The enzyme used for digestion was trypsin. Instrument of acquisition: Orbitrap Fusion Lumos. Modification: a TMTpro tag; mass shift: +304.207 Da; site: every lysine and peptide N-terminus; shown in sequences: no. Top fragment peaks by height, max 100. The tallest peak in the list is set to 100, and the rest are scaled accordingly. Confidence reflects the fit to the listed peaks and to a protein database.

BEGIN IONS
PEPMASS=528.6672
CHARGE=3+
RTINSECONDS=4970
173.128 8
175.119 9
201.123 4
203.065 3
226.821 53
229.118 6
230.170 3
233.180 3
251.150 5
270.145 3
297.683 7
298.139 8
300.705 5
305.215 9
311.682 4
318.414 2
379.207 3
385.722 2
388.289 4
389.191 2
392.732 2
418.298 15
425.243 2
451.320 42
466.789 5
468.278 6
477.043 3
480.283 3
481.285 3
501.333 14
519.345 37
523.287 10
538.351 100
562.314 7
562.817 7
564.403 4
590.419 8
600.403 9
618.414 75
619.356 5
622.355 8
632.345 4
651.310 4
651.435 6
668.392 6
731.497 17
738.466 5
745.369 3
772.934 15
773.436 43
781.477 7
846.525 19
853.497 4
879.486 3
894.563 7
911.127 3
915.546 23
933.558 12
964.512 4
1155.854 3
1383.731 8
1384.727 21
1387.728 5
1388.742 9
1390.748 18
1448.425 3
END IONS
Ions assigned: y1 = 451.32, y2 = 538.35, y3 = 651.44, y4 = 738.47, y5 = 853.50, b1 = 418.30, b2 = 519.35, b3 = 618.41, b4 = 731.50, b5 = 846.53, b6 = 933.56, b2-H2O = 501.33, b3-H2O = 600.40, b6-H2O = 915.55, a3 = 590.42, internal TV-CO = 173.13, internal TV = 201.12, internal DS = 203.07, internal LD = 229.12, whole tag = 305.22
Best hit: LTVLDSLSK
Est. probability: 99%
Other possibilities: nothing close
PTMs: only the fixed ones
Chemical formula: C59[13C]14H128N12[15N]4O21
Theoretical neutral mass: 1582.9791 Da
Precursor error: +0.4 ppm
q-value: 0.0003
Residues the ladder does not order: none